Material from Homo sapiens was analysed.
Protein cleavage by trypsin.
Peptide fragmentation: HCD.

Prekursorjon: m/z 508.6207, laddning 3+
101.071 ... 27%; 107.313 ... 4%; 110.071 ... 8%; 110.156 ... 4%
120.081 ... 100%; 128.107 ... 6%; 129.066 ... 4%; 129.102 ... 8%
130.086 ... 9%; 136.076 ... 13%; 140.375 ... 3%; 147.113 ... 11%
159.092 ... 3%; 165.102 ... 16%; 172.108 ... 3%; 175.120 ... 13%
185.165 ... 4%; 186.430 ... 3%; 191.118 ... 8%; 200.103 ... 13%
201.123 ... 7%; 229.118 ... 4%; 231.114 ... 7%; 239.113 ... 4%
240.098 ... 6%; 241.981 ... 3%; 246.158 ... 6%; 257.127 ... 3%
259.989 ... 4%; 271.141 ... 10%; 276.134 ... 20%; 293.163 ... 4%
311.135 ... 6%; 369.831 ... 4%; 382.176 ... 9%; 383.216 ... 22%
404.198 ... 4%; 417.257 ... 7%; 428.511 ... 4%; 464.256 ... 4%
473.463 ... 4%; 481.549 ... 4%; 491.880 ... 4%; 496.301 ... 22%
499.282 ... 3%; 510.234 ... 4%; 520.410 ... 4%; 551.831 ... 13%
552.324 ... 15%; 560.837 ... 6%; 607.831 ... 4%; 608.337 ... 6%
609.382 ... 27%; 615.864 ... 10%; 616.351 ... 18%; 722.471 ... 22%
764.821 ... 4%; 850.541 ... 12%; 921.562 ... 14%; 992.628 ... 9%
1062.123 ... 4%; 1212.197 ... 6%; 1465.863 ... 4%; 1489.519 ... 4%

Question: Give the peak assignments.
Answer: 175.120 [y1 +R], 246.158 [y2 +A], 383.216 [y3 +H], 496.301 [y4 +L], 609.382 [y5 +L], 722.471 [y6 +I], 850.541 [y7 +Q], 921.562 [y8 +A], 560.837 [y10(2+) +QA], 129.066 [b2 +GA], 276.134 [b3 +F], 404.198 [b4 +Q], 417.257 [y7-17(2+)], 552.324 [y10-17(2+)], 616.351 [y11-17(2+)], 101.071 [a2], 172.108 [internal QA-28], 200.103 [internal QA], 257.127 [internal QQ], 271.141 [internal QAA], 110.071 [imm H], 120.081 [imm F]

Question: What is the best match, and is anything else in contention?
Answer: GAFQQAAQILLHAR, 0.99

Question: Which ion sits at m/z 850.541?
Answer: Peak m/z 850.541 -> y7: the last 7 residues (QILLHAR), charge 1+.